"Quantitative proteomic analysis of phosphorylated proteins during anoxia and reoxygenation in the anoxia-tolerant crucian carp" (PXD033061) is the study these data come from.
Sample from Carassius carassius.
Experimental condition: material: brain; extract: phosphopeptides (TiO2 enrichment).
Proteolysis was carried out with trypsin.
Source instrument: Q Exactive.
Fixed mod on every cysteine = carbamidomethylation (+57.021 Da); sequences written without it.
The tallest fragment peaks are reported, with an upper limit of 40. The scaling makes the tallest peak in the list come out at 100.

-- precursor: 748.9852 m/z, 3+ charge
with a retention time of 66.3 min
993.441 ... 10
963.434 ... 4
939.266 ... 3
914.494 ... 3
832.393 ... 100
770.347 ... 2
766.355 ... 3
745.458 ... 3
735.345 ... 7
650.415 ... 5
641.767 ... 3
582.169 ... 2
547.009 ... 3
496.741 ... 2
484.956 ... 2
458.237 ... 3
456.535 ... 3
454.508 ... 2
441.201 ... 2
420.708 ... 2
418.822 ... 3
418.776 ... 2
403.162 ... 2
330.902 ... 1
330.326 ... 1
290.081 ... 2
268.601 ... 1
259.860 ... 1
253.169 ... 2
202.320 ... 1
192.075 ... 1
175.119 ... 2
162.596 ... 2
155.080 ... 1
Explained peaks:
175.119: y1
458.237: y4
735.345: y7
832.393: y8
963.434: y9
993.441: b8
641.767: b10^2
155.080: internal-PG
290.081: internal-CE
403.162: internal-ELC
Sequences that fit: {"VARS[Phospho]QEELCEMPGGYPGER": "90%"}
Mods: phosphorylation on S4 | Elemental formula: C89H142N27O35PS2 | Precursor error: -0.1 ppm | Precursor neutral mass: 2243.934 Da | Order not shown by the fragments: V1-L8, C9-E10, G13-Y15, P16-E18